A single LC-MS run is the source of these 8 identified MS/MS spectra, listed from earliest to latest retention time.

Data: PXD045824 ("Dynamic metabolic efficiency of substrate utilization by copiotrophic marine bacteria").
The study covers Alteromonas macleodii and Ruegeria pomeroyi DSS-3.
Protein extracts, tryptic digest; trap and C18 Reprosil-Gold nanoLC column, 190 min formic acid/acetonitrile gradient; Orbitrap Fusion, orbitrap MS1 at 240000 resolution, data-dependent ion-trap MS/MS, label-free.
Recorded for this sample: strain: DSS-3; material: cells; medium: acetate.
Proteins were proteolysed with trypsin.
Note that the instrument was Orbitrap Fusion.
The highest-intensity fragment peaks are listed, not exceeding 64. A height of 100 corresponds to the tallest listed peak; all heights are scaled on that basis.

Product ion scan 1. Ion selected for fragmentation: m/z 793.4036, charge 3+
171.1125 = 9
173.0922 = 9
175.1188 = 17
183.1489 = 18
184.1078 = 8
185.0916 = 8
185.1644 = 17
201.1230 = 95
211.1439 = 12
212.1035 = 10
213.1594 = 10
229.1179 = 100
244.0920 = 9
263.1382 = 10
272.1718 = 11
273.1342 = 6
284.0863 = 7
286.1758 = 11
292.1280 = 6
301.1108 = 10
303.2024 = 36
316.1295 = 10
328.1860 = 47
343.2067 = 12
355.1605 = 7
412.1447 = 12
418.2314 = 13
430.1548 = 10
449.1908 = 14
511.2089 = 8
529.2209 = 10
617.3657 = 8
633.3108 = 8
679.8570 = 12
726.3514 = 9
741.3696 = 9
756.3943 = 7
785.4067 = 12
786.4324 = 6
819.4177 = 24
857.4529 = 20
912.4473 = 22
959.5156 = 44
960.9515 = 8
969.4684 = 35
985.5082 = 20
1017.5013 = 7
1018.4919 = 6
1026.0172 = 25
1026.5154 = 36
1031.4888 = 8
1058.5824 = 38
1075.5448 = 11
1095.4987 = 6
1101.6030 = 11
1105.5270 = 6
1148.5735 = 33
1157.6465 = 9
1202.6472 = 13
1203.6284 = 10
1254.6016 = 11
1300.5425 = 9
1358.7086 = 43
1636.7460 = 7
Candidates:
* DIVLNGEGVARPGGSYEFVDGVK, 0.90
Mods: none | Monoisotopic mass: 2377.1914 Da | Intensity explained: 50% | Cleavages seen: 8 of 22 | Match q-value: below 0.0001 | From protein: Phosphomannomutase/phosphoglucomutase (algC, Q5LUV6)
Interpreted peaks: 229.12 is b(2); 201.12 is a(2); 328.19 is b(3); 1026.52 is y(20)²⁺ isotope; 303.20 is y(3); 969.47 is y(19)²⁺; 1026.02 is y(20)²⁺; 819.42 is y(16)²⁺; 912.45 is y(18)²⁺; 185.16 is int(IV-CO); 418.23 is y(4); 1254.60 is y(12); 1075.54 is y(21)²⁺; 286.18 is y(3)-NH3; 213.16 is int(IV); 212.10 is int(PGG); 171.11 is int(VA); 741.37 is b(7); 244.09 is int(GEG); 960.95 is y(19)-NH3²⁺; 1017.50 is y(20)-NH3²⁺

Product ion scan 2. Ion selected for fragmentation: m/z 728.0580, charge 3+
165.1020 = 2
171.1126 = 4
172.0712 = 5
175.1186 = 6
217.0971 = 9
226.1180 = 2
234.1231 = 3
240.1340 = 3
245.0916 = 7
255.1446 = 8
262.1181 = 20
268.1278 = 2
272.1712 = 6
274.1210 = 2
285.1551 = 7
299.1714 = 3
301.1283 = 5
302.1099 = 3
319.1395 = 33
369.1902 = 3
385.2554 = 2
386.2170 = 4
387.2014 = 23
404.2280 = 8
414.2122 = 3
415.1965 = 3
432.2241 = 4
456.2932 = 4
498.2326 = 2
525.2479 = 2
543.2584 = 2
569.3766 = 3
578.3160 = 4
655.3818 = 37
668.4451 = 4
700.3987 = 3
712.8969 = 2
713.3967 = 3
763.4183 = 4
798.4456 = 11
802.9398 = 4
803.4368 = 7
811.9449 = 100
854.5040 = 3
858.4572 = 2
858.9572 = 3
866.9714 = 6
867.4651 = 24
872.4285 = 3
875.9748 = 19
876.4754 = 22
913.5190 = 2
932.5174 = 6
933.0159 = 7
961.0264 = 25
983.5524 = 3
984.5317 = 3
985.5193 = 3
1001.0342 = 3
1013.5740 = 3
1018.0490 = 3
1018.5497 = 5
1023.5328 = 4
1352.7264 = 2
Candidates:
* FNGLQPTDGLREGEVLALPR, 0.99
Mods: none | Monoisotopic mass: 2181.1542 Da | Intensity explained: 81% | Cleavages seen: 16 of 19 | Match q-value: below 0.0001 | From protein: LysM domain/M23/M37 peptidase (SPO2686, Q5LQ10)
Interpreted peaks: 811.94 is y(15)²⁺; 655.38 is y(12)²⁺; 319.14 is b(3); 961.03 is y(18)²⁺; 867.47 is y(16)-NH3²⁺; 876.48 is y(16)²⁺ isotope; 262.12 is b(2); 875.97 is y(16)²⁺; 404.23 is a(4); 255.14 is y(2)-NH3; 245.09 is b(2)-NH3; 933.02 is y(17)²⁺ isotope; 285.16 is int(NGL); 803.44 is y(15)-NH3²⁺; 866.97 is y(16)-H2O²⁺; 272.17 is y(2); 175.12 is y(1); 932.52 is y(17)²⁺; 301.13 is b(3)-H2O; 1018.55 is y(19)²⁺ isotope; 172.07 is int(NG); 802.94 is y(15)-H2O²⁺; 456.29 is y(4); 668.45 is y(6); 432.22 is b(4); 171.11 is int(GL); 763.42 is y(14)²⁺; 854.50 is y(8); 415.20 is b(4)-NH3; 234.12 is a(2); 1018.05 is y(19)²⁺; 569.38 is y(5); 983.55 is y(9); 299.17 is int(GLQ); 414.21 is b(4)-H2O; 302.11 is b(3)-NH3; 713.40 is y(13)²⁺ isotope; 226.12 is int(QP); 543.26 is b(5)-NH3; 385.26 is y(3); 712.90 is y(13)²⁺

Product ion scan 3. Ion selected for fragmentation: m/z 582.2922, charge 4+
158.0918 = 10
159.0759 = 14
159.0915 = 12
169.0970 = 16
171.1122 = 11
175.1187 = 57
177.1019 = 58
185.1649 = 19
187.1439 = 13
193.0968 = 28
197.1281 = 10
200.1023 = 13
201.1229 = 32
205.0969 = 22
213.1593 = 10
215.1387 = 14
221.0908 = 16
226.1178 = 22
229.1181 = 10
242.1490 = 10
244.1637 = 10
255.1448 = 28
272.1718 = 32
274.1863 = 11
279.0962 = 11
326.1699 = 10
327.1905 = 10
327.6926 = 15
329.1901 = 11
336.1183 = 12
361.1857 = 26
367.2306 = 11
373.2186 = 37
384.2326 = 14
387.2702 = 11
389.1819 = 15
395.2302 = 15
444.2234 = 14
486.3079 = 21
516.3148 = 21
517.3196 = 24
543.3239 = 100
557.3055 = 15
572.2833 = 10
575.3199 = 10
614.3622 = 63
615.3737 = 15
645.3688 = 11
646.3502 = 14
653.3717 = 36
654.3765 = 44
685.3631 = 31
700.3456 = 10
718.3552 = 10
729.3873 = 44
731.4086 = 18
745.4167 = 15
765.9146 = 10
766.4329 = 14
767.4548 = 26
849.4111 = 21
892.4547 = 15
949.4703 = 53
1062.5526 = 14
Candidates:
* GFGTVGAQASPAGYLGYDAGLTPR, 0.99
Mods: none | Monoisotopic mass: 2325.1390 Da | Intensity explained: 62% | Cleavages seen: 12 of 23 | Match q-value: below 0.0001 | From protein: Oligopeptide/dipeptide ABC transporter, periplasmic substrate-binding protein (SPO3774, Q5LLZ1)
Interpreted peaks: 543.32 is y(5); 614.36 is y(6); 177.10 is a(2); 175.12 is y(1); 949.47 is y(9); 729.39 is y(7); 373.22 is y(3); 272.17 is y(2); 201.12 is int(TV); 255.14 is y(2)-NH3; 193.10 is int(GY-CO); 226.12 is int(PAG); 205.10 is b(2); 486.31 is y(4); 221.09 is int(GY); 169.10 is int(PA); 389.18 is int(PAGY); 892.45 is y(8); 215.14 is int(LT); 1062.55 is y(10); 444.22 is b(5)-H2O; 159.08 is int(GT); 187.14 is int(LT-CO); 200.10 is int(AQ); 336.12 is int(GYD); 279.10 is int(YD); 171.11 is int(LG); 718.36 is b(8); 572.28 is b(7)-H2O; 700.35 is b(8)-H2O; 158.09 is y(1)-NH3; 197.13 is int(LT-H2O); 242.15 is int(AGL)

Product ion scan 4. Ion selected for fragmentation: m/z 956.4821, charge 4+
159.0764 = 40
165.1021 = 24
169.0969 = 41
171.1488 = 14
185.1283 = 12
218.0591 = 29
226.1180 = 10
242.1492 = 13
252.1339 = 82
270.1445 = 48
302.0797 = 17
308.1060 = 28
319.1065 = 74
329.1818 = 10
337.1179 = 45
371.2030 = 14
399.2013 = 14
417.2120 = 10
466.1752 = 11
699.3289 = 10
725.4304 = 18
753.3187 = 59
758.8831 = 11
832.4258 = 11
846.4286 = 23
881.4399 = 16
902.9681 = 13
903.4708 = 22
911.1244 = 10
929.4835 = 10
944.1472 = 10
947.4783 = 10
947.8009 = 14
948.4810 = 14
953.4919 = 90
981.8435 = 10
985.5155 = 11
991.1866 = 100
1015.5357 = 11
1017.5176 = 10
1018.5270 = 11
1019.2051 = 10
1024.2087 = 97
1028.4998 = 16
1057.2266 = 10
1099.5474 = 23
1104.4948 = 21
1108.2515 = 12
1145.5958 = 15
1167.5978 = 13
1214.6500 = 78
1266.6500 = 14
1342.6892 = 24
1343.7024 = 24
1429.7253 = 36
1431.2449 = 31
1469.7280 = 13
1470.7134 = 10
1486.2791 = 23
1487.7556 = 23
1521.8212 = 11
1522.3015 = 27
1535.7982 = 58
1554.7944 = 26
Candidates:
* LNTVLARPYADQPDHIDLTRPPSASEIVPATFC(cam)GT, 0.90
Mods: carbamidomethylation on C33 | Monoisotopic mass: 3821.9047 Da | Intensity explained: 70% | Cleavages seen: 11 of 34 | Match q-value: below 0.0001 | From protein: Protein nucleotidyltransferase YdiU (ydiU, Q5LQK9)
Interpreted peaks: 991.19 is b(27)³⁺; 1024.21 is b(28)³⁺; 953.49 is b(26)³⁺; 252.13 is int(PAT-H2O); 1214.65 is b(11); 319.11 is y(3)-H2O; 753.32 is y(7); 1535.80 is b(28)²⁺; 270.14 is int(PAT); 337.12 is y(3); 169.10 is int(PA); 159.08 is y(2)-H2O; 1429.73 is b(26)²⁺; 218.06 is int(C(cam)G); 308.11 is int(FC(cam)); 1554.79 is b(14); 1343.70 is b(12) isotope; 1342.69 is b(12); 1486.28 is b(27)²⁺; 846.43 is b(15)²⁺; 903.47 is b(16)²⁺ isotope; 1145.60 is b(20)²⁺; 902.97 is b(16)²⁺; 185.13 is int(LA); 466.18 is y(4)-H2O; 226.12 is int(QP); 329.18 is b(3); 947.48 is y(9)-H2O; 417.21 is int(PATF); 1470.71 is y(27)-H2O²⁺

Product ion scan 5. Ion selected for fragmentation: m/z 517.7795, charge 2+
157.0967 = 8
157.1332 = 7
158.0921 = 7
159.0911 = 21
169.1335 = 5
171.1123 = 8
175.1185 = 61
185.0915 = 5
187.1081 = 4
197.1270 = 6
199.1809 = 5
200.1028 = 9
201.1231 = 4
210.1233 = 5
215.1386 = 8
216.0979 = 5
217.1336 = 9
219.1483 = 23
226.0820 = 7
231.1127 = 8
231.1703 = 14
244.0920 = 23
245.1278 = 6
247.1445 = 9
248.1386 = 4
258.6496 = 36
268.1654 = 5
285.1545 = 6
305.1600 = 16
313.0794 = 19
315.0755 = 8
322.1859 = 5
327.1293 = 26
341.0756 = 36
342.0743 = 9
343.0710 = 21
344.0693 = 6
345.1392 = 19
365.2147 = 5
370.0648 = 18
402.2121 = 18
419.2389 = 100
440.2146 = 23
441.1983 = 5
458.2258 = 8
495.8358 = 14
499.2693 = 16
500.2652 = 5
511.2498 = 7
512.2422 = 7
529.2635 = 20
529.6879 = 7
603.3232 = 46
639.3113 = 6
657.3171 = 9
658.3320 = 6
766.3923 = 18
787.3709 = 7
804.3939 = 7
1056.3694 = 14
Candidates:
* NETLAQFVI, 0.99
Mods: none | Monoisotopic mass: 1033.5444 Da | Intensity explained: 23% | Cleavages seen: 6 of 8 | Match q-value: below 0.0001 | From protein: L-threonine dehydratase (ilvA, Q5LWG1)
Interpreted peaks: 327.13 is b(3)-H2O; 244.09 is b(2); 440.21 is b(4)-H2O; 529.26 is b(5); 345.14 is b(3); 231.17 is y(2); 657.32 is b(6); 458.23 is b(4); 511.25 is b(5)-H2O; 787.37 is b(7)-NH3; 226.08 is b(2)-H2O; 804.39 is b(7); 512.24 is b(5)-NH3; 639.31 is b(6)-H2O; 441.20 is b(4)-NH3; 216.10 is a(2)

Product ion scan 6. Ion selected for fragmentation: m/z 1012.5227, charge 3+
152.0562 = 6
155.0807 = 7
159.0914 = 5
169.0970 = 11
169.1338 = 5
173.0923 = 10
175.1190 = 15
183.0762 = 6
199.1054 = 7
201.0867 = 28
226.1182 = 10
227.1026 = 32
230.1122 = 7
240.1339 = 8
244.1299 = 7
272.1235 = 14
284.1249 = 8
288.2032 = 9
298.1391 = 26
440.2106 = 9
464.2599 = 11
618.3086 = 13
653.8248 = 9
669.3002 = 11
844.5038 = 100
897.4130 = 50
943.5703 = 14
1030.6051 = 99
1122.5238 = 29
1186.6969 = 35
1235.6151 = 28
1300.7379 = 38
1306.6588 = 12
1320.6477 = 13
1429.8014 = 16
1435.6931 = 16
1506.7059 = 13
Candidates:
* AAM(ox)EIHLDPGALAEATGANGVSVPALVAAFR, 0.90
Mods: oxidation on M3 | Monoisotopic mass: 3034.5546 Da | Intensity explained: 81% | Cleavages seen: 14 of 30 | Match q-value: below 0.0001 | From protein: 3-carboxy-cis,cis-muconate cycloisomerase (pcaB, Q5LKE9)
Interpreted peaks: 844.50 is y(8); 1030.61 is y(10); 897.41 is b(8); 1300.74 is y(13); 1186.70 is y(12); 1122.52 is b(11); 201.09 is int(AE); 1235.62 is b(12); 1435.69 is b(14); 175.12 is y(1); 272.12 is int(AEA); 943.57 is y(9); 1506.71 is b(15); 618.31 is b(12)²⁺; 1306.66 is b(13); 669.30 is b(6); 169.10 is int(PA); 464.26 is y(4); 173.09 is int(AT); 226.12 is b(3)-CH4SO; 440.21 is b(8)-H2O²⁺; 653.82 is b(13)²⁺; 155.08 is int(PG); 230.11 is int(ATG); 244.13 is int(GVS); 183.08 is int(AE-H2O)

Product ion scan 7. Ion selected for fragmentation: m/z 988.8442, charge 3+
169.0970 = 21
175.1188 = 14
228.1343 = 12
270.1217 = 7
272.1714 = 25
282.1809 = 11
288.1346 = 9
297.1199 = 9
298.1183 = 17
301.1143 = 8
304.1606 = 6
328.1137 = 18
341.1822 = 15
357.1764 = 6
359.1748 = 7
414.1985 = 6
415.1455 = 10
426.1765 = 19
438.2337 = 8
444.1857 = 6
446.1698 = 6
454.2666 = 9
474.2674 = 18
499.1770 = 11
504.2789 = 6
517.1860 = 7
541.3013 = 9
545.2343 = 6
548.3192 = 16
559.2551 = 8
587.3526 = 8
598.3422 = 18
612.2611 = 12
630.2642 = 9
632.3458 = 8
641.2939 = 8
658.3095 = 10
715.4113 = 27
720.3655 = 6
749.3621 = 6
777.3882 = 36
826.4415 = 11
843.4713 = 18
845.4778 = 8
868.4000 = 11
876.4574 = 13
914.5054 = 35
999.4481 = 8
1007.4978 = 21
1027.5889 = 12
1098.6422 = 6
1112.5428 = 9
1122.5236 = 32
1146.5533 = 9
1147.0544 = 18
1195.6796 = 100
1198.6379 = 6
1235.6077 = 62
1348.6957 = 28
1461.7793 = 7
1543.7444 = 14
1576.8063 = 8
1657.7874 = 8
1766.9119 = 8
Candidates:
* LNMAEVPATAISPDDMLPAIAQGAIGIER, 0.99
Mods: none | Monoisotopic mass: 2963.5096 Da | Intensity explained: 42% | Cleavages seen: 13 of 28 | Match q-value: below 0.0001 | From protein: Porphobilinogen deaminase (hemC, Q5LMB4)
Interpreted peaks: 1195.68 is y(12); 914.51 is y(9); 715.41 is y(7); 843.47 is y(8); 328.11 is int(PDD); 474.27 is y(4); 598.34 is y(12)²⁺; 341.18 is int(PATA); 175.12 is y(1); 1027.59 is y(10); 228.13 is b(2); 282.18 is int(LPA); 826.44 is y(8)-NH3; 415.15 is int(SPDD); 454.27 is int(PATAI); 541.30 is y(11)-NH3²⁺; 1766.91 is y(17); 641.29 is b(6)-NH3; 559.26 is b(5); 587.35 is y(5); 359.17 is b(3); 446.17 is int(NMAE); 304.16 is y(2)
Another precursor seems to contribute: SEGGADLILDMVGGDYIPR, charge 2, m/z 989.48; its peaks: 272.17 is y(2); 517.19 is b(6); 548.32 is y(4); 720.37 is y(6); 777.39 is y(7); 876.46 is y(8); 1007.50 is y(9); 1122.52 is y(10); 1235.61 is y(11); 1348.70 is y(12); 1461.78 is y(13); 1576.81 is y(14)

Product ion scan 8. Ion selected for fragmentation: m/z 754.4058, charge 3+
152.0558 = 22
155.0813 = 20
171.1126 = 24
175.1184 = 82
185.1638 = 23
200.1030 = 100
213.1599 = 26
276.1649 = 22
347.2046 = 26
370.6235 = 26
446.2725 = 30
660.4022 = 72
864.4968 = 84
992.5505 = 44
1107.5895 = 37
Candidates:
* GAAMLEAAQVLVDQGFTLVATR, 0.90
Mods: none | Monoisotopic mass: 2260.1886 Da | Intensity explained: 89% | Cleavages seen: 9 of 21 | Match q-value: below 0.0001 | From protein: Carbamoyl phosphate synthase large chain (carB, Q5LUX9)
Interpreted peaks: 200.10 is b(3); 864.50 is y(8); 175.12 is y(1); 660.40 is y(6); 992.55 is y(9); 1107.59 is y(10); 446.27 is y(4); 347.20 is y(3); 213.16 is int(VL); 171.11 is int(VA); 185.16 is int(VL-CO); 276.16 is y(2)